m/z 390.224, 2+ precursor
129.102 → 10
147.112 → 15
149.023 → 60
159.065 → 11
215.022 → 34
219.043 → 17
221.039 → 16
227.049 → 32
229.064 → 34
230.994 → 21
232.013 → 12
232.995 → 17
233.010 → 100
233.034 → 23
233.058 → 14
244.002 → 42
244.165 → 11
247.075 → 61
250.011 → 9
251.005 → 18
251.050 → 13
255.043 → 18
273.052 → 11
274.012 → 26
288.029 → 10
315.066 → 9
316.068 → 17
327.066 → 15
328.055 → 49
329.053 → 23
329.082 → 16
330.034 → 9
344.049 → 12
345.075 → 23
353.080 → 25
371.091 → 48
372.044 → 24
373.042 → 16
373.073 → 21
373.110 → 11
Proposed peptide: HLDAVPK (85%)
Intensity explained: 4%
Protein: Ectopic P granules protein 5 homolog (EPG5, Q9HCE0)
Residues: 2206-2212
Taxon: Homo sapiens
Observed mass: 778.433 Da
Residues whose order the peaks leave open: H1-V5
Peak identities: 129.102 y1-H2O, 147.112 y1, 244.165 y2

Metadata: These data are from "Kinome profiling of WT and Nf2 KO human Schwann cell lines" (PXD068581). Sample source (organism): Homo sapiens. Conditions of this sample: strain: hTERT ipn02.3 2lambda Schwann cell line; material: cultured Schwann cells; genotype: NF2 knockout; clone: NF2 knockout clone 3; medium: DMEM with 10% fetal bovine serum; extract: multiplexed kinase inhibitor bead (MIB) enrichment. Proteins were cut into peptides with trypsin. Fragment spectra were generated by HCD and measured on Q Exactive HF.